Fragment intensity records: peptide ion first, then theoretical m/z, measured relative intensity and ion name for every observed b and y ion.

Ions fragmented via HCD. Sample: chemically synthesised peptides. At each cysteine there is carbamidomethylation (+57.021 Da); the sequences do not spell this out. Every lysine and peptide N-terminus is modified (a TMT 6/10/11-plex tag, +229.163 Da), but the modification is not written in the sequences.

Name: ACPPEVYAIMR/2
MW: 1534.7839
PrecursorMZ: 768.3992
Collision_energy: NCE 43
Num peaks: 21
175.1190 709 y1
301.2073 909 b1
306.1594 150 y2
327.1756 30 y5^2
419.2435 80 y3
461.2380 999 b2
489.7575 30 y8^2
490.2806 120 y4
538.2839 30 y9^2
558.2907 270 b3
653.3439 140 y5
752.4124 310 y6
784.3861 689 b5
881.4550 80 y7
883.4545 450 b6
978.5077 260 y8
1046.5178 120 b7
1075.5604 500 y9
1117.5549 100 b8
1230.6390 20 b9
1235.5912 150 y10

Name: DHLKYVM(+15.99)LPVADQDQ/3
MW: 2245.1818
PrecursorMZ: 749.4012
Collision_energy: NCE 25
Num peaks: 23
147.0764 260 y1
262.1034 350 y2
345.1971 40 b1
390.1619 90 y3
476.8026 60 b4^2
505.1889 80 y4
558.3343 100 b5^2
576.2260 130 y5
595.3401 20 b3
607.8685 200 b6^2
675.2944 10 y6
681.3862 340 b7^2
737.9282 999 b8^2
772.3472 190 y7
786.4547 90 b9^2
835.9888 769 b10^2
871.5074 470 b11^2
885.4312 30 y8
929.0209 430 b12^2
993.0502 350 b13^2
1032.4667 20 y9
1050.5636 340 b14^2
1474.8492 20 b8

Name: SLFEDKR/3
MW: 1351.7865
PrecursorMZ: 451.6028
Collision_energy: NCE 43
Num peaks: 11
175.1190 440 y1
266.6920 999 y2^2
317.2022 390 b1
324.2055 60 y3^2
430.2863 410 b2
462.2610 30 y5^2
518.8030 40 y6^2
532.3768 30 y2
577.3547 150 b3
706.3973 80 b4
821.4243 160 b5

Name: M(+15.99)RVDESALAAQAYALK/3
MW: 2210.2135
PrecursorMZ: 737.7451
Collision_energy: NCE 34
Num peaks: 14
374.2047 166 b4^2
376.2757 916 y1
489.3598 833 y2
517.7606 166 b7^2
560.3969 999 y3
574.3026 333 b8^2
609.8211 583 b9^2
645.3397 416 b10^2
709.3690 500 b11^2
723.4603 999 y4
744.8875 416 b12^2
794.4974 583 y5
922.5559 166 y6
993.5930 83 y7

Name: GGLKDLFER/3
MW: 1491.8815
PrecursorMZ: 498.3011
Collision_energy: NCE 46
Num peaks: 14
175.1190 729 y1
226.1186 50 y3^2
287.1917 60 b1
304.1616 60 y2
344.2131 190 b2
407.7812 130 b4^2
451.2299 90 y3
457.2972 130 b3
465.2946 999 b5^2
521.8367 70 b6^2
564.3140 509 y4
595.3709 10 b7^2
603.8558 10 y8^2
679.3409 80 y5

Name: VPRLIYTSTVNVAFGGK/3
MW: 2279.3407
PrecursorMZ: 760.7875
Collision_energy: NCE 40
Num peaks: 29
291.6999 50 b3^2
329.2386 290 b1
348.2419 20 b4^2
376.2757 589 y1
404.7840 20 b5^2
433.2972 310 y2
486.3156 30 b6^2
490.3187 999 y3
536.8395 50 b7^2
580.3555 180 b8^2
582.3925 20 b3
630.8793 639 b9^2
637.3871 879 y4
680.4135 380 b10^2
708.4242 799 y5
737.4350 999 b11^2
786.9692 100 b12^2
807.4926 170 y6
822.4877 30 b13^2
921.5355 170 y7
971.6240 40 b6
976.5620 40 y16^2
1020.6039 40 y8
1072.6716 50 b7
1159.7036 70 b8
1208.6836 30 y10
1260.7513 180 b9
1359.8197 60 b10
1473.8627 150 b11

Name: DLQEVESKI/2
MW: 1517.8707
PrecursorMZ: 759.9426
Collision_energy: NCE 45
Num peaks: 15
345.1971 999 b1
458.2812 260 b2
489.3598 80 y2
576.3918 140 y3
586.3398 290 b3
694.3953 10 b8^2
705.4344 90 y4
715.3824 350 b4
804.5028 50 y5
814.4508 100 b5
933.5454 30 y6
943.4934 90 b6
1030.5254 20 b7
1061.6040 20 y7
1174.6881 20 y8